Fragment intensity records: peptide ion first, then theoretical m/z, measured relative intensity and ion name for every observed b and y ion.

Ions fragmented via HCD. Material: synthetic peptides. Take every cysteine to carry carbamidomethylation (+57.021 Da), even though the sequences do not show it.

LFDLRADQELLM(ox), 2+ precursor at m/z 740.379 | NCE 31
166.0532, 1.00 <y1>;
261.1598, 0.06 <b2>;
279.1373, 0.72 <y2>;
376.1867, 0.06 <b3>;
392.2214, 0.08 <y3>;
480.2509, 0.04 <b8²⁺>;
521.2640, 0.01 <y4>;
544.7722, 0.24 <b9²⁺>;
601.3142, 0.06 <b10²⁺>;
645.3719, 0.05 <b5>;
716.4090, 0.02 <b6>;
831.4359, 0.13 <b7>;
959.4945, 0.09 <b8>;
991.4877, 0.02 <y8>;
1088.5371, 0.53 <b9>;
1104.5718, 0.02 <y9>;
1201.6212, 0.61 <b10>;
1219.5988, 0.06 <y10>;
1314.7052, 0.37 <b11>;
1366.6671, 0.01 <y11>

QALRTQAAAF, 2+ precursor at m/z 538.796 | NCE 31
166.0863, 1.00 <y1>;
200.1030, 0.12 <b2>;
237.1234, 0.62 <y2>;
308.1605, 0.02 <y3>;
313.1870, 0.03 <b3>;
349.7008, 0.11 <b6²⁺>;
385.2194, 0.44 <b7²⁺>;
420.7379, 0.38 <b8²⁺>;
456.2565, 0.09 <b9²⁺>;
469.2881, 0.04 <b4>;
570.3358, 0.07 <b5>;
698.3944, 0.09 <b6>;
764.4050, 0.06 <y7>;
769.4315, 0.24 <b7>;
840.4686, 0.73 <b8>;
877.4890, 0.15 <y8>;
911.5057, 0.43 <b9>;
948.5261, 0.05 <y9>

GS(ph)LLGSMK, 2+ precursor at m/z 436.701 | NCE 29
147.1128, 0.22 <y1>;
225.0271, 0.02 <b2>;
268.1490, 0.01 <y5²⁺>;
278.1533, 0.11 <y2>;
365.1853, 0.07 <y3>;
422.2068, 0.73 <y4>;
535.2908, 1.00 <y5>;
648.3749, 0.07 <y6>

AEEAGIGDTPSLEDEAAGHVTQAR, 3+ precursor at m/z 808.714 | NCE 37
175.1190, 0.17 <y1>;
201.0870, 1.00 <b2>;
246.1561, 0.12 <y2>;
330.1296, 0.42 <b3>;
356.1985, 0.03 <y6²⁺>;
374.2146, 0.11 <y3>;
384.7092, 0.04 <y7²⁺>;
401.1667, 0.06 <b4>;
420.2278, 0.04 <y8²⁺>;
455.7463, 0.02 <y9²⁺>;
458.1881, 0.18 <b5>;
475.2623, 0.42 <y4>;
520.2676, 0.03 <y10²⁺>;
571.2722, 0.03 <b6>;
574.3307, 0.32 <y5>;
577.7811, 0.07 <y11²⁺>;
642.3024, 0.07 <y12²⁺>;
698.8444, 0.09 <y13²⁺>;
711.3896, 0.22 <y6>;
742.3604, 0.11 <y14²⁺>;
768.4111, 0.62 <y7>;
790.8868, 0.41 <y15²⁺>;
839.4482, 0.52 <y8>;
841.4106, 0.11 <y16²⁺>;
898.9241, 0.01 <y17²⁺>;
910.4854, 0.44 <y9>;
927.4348, 0.05 <y18²⁺>;
1012.4876, 0.01 <y20²⁺>;
1039.5280, 0.37 <y10>;
1154.5549, 0.45 <y11>;
1283.5974, 0.45 <y12>;
1396.6815, 0.13 <y13>;
1483.7135, 0.13 <y14>;
1580.7664, 0.20 <y15>

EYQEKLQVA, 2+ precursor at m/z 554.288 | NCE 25
189.1234, 1.00 <y2>;
293.1132, 0.31 <b2>;
317.1819, 0.09 <y3>;
408.2347, 0.24 <y7²⁺>;
460.2296, 0.30 <b7²⁺>;
489.7664, 0.15 <y8²⁺>;
509.7638, 0.22 <b8²⁺>;
550.2144, 0.09 <b4>;
558.3610, 0.35 <y5>;
687.4036, 0.70 <y6>;
791.3934, 0.20 <b6>;
815.4622, 0.74 <y7>;
919.4520, 0.96 <b7>

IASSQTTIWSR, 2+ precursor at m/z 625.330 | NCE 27
175.1190, 0.07 <y1>;
185.1284, 0.66 <b2>;
262.1510, 0.19 <y2>;
272.1605, 0.19 <b3>;
359.1925, 0.04 <b4>;
446.2378, 0.07 <y7²⁺>;
448.2303, 0.44 <y3>;
487.2511, 0.06 <b5>;
489.7538, 0.05 <y8²⁺>;
533.2698, 0.14 <y9²⁺>;
561.3143, 0.21 <y4>;
568.7884, 0.09 <y10²⁺>;
588.2988, 0.04 <b6>;
662.3621, 0.37 <y5>;
689.3464, 0.03 <b7>;
763.4097, 0.79 <y6>;
802.4305, 0.02 <b8>;
891.4683, 0.37 <y7>;
978.5003, 0.33 <y8>;
988.5098, 0.02 <b9>;
1065.5323, 1.00 <y9>;
1136.5695, 0.30 <y10>

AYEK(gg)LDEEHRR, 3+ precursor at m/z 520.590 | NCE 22
234.6431, 0.02 <y3²⁺>;
235.1077, 0.14 <b2>;
299.1644, 0.02 <y4²⁺>;
363.6857, 0.08 <y5²⁺>;
421.1992, 0.04 <y6²⁺>;
477.7412, 0.10 <y7²⁺>;
598.8102, 0.24 <y8²⁺>;
606.2882, 0.02 <b4>;
663.3315, 1.00 <y9²⁺>;
693.3259, 0.02 <b10²⁺>;
719.3723, 0.01 <b5>;
744.8631, 0.12 <y10²⁺>;
834.3992, 0.02 <b6>

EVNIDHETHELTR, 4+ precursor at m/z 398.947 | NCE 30
175.1190, 0.68 <y1>;
195.1290, 0.17 <y3²⁺>;
229.1183, 0.06 <b2>;
259.6503, 0.05 <y4²⁺>;
276.1666, 0.23 <y2>;
328.1797, 0.22 <y5²⁺>;
341.5053, 0.30 <y8³⁺>;
378.7036, 0.18 <y6²⁺>;
379.8476, 0.45 <y9³⁺>;
389.2507, 0.58 <y3>;
402.1791, 0.03 <b10³⁺>;
417.5423, 0.21 <y10³⁺>;
443.2249, 0.17 <y7²⁺>;
455.5566, 0.22 <y11³⁺>;
511.7543, 0.72 <y8²⁺>;
518.2933, 0.89 <y4>;
569.2678, 1.00 <y9²⁺>;
625.8098, 0.12 <y10²⁺>;
655.3522, 0.20 <y5>;
682.8313, 0.07 <y11²⁺>;
708.3311, 0.08 <b6>;
756.3999, 0.39 <y6>;
885.4424, 0.36 <y7>;
1022.5014, 0.08 <y8>

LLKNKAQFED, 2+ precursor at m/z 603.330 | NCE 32
134.0448, 0.09 <y1>;
227.1754, 0.30 <b2>;
263.0874, 0.18 <y2>;
410.1558, 0.27 <y3>;
469.3133, 0.12 <b4>;
472.2898, 0.06 <b8²⁺>;
490.2458, 0.89 <y8²⁺>;
536.8111, 0.26 <b9²⁺>;
546.7878, 0.41 <y9²⁺>;
609.2515, 0.07 <y5>;
668.4454, 0.09 <b6>;
737.3464, 0.22 <y6>;
796.5040, 0.21 <b7>;
851.3893, 0.67 <y7>;
943.5724, 0.12 <b8>;
979.4843, 1.00 <y8>;
1092.5684, 0.16 <y9>

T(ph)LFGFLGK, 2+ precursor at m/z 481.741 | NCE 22
147.1128, 0.01 <y1>;
204.1343, 0.05 <y2>;
261.1577, 0.01 <y5²⁺>;
295.1053, 0.05 <b2>;
317.2183, 0.03 <y3>;
334.6920, 0.06 <y6²⁺>;
391.2340, 0.28 <y7²⁺>;
442.1738, 0.03 <b3>;
464.2867, 0.02 <y4>;
521.3082, 0.33 <y5>;
668.3766, 1.00 <y6>;
781.4607, 0.43 <y7>

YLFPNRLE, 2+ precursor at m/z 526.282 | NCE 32
148.0604, 0.01 <y1>;
277.1547, 0.35 <b2>;
314.6743, 0.20 <y5²⁺>;
388.2085, 0.11 <y6²⁺>;
417.2456, 0.01 <y3>;
531.2885, 0.07 <y4>;
628.3413, 1.00 <y5>;
775.4097, 0.69 <y6>;
888.4938, 0.08 <y7>

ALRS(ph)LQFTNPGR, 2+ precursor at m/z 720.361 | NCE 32
175.1190, 0.74 <y1>;
185.1284, 0.14 <b2>;
329.1932, 1.00 <y3>;
341.2296, 0.64 <b3>;
443.2361, 0.25 <y4>;
508.2279, 0.19 <b4>;
544.2838, 0.46 <y5>;
628.3008, 0.19 <y10²⁺>;
691.3522, 0.68 <y6>;
749.3705, 0.17 <b6>;
819.4108, 0.54 <y7>;
896.4390, 0.17 <b7>;
932.4948, 0.62 <y8>;
1099.4932, 0.15 <y9>;
1111.5295, 0.58 <b9>

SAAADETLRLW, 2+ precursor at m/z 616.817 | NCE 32
159.0764, 0.72 <b2>;
205.0972, 0.59 <y1>;
230.1135, 0.74 <b3>;
301.1506, 0.09 <b4>;
318.1812, 0.16 <y2>;
416.1776, 0.03 <b5>;
474.2823, 0.19 <y3>;
587.3664, 0.26 <y4>;
688.4141, 0.52 <y5>;
817.4567, 0.57 <y6>;
915.4531, 0.21 <b9>;
932.4836, 1.00 <y7>;
1003.5208, 0.67 <y8>;
1028.5371, 0.07 <b10>;
1074.5579, 0.41 <y9>

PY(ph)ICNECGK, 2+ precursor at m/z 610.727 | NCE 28
147.1128, 0.23 <y1>;
204.1343, 0.45 <y2>;
341.0897, 0.98 <b2>;
364.1649, 0.54 <y3>;
454.1738, 0.42 <b3>;
607.2504, 0.22 <y5>;
614.2044, 0.28 <b4>;
728.2473, 0.24 <b5>;
767.2811, 0.60 <y6>;
857.2899, 0.34 <b6>;
880.3652, 1.00 <y7>;
1123.3948, 0.63 <y8>